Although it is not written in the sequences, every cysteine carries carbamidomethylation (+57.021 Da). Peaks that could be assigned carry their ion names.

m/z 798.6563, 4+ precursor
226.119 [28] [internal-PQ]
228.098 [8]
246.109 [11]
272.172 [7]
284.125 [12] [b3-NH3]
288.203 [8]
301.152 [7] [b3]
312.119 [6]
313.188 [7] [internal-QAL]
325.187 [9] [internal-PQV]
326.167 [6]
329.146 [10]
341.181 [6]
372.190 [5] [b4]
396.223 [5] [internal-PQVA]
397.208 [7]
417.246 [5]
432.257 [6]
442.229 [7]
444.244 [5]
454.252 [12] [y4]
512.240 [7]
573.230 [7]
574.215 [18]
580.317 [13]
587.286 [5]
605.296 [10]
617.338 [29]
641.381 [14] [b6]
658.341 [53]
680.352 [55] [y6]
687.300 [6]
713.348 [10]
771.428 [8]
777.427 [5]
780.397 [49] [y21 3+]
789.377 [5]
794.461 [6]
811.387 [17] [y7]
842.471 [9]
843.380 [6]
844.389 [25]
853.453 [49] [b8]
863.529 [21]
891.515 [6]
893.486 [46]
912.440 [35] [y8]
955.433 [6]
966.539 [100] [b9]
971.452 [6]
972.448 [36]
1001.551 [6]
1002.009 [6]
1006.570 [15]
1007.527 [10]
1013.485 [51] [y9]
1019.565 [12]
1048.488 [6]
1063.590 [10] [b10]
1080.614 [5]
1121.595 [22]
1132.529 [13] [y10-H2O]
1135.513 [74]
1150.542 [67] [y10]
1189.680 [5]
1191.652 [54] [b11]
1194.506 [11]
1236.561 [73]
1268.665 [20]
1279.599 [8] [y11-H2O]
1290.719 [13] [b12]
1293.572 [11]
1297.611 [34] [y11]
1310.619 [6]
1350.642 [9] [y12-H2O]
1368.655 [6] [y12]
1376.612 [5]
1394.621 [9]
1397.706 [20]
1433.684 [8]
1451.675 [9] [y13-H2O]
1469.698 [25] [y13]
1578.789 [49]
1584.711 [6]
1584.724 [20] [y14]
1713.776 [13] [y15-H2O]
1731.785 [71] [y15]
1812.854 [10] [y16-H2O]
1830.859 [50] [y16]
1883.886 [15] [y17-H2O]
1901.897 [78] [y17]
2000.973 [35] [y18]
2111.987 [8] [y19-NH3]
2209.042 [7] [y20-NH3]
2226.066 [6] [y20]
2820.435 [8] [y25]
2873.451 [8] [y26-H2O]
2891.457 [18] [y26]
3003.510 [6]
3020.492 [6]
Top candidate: TAQALRPDLPQVAVFDTAFHTTMPEHAAR
Estimated probability: 0.99
Not ruled out: none in contention
Modified residues: none
From protein: Acetate kinase (ackA, A0ABY3Z043)
Species: Streptomyces rimosus
Measured neutral mass: 3190.596 Da
Residues whose order the peaks leave open: T1-Q3, L5-R6, P7-D8, P24-E25, H26-R29

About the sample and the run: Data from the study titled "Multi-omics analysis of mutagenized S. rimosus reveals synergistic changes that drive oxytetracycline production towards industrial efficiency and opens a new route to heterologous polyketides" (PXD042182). Sample from Streptomyces rimosus subsp. rimosus. Recorded for this sample: material: cells. Peptides were generated by digestion with trypsin. Instrument: Q Exactive HF. Where isotope peaks gave a fragment's charge, it was converted to its singly charged m/z.